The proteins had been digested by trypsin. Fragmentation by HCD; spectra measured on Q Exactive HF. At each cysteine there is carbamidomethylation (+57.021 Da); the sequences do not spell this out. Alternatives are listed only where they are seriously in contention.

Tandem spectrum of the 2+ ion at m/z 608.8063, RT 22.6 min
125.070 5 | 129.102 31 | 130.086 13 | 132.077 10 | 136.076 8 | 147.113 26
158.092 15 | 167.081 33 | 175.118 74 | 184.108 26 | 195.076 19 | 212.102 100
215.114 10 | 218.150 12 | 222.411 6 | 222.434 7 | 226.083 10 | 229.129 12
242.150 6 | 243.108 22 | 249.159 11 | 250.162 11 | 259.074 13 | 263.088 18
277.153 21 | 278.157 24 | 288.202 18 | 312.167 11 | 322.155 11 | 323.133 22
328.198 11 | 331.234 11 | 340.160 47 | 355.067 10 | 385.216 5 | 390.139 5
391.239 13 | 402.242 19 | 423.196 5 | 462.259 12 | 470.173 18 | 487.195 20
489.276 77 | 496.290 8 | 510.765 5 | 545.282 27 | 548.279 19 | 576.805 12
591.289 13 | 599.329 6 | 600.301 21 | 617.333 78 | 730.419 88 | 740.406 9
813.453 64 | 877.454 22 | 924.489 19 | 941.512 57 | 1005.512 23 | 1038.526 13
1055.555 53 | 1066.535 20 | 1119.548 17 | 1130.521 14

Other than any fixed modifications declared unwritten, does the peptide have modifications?
Yes, it carries oxidation on M4.

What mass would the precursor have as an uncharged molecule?
1215.598 Da, obtained as 2 × (m/z − 1.00728).

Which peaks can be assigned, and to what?
y1 = 175.12, y2 = 288.20, y3 = 402.24, y4 = 489.28, y5 = 617.33, y6 = 730.42, y7 = 877.45, y8 = 1005.51, y9 = 1119.55, b2 = 212.10, b3 = 340.16, b4 = 487.20, y1-NH3 = 158.09, y3-NH3 = 385.22, y5-H2O = 599.33, y7-CH4SO = 813.45, y8-CH4SO = 941.51, y9-CH4SO = 1055.56, b2-NH3 = 195.08, b3-NH3 = 323.13, b4-CH4SO = 423.20, b4-NH3 = 470.17, a2 = 184.11, a3 = 312.17, precursor-CH4SO^2 = 576.81, internal NQ-CO = 215.11, internal LQ = 242.15, internal NQ = 243.11

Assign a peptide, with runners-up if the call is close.
PNQM[Oxidation]LQSNLR
Estimated confidence: near certain

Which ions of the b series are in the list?
b2, b3 and b4.

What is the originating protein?
PNMA family member 6E (Pnma6e, A0A140LIU8), residues 578 to 587.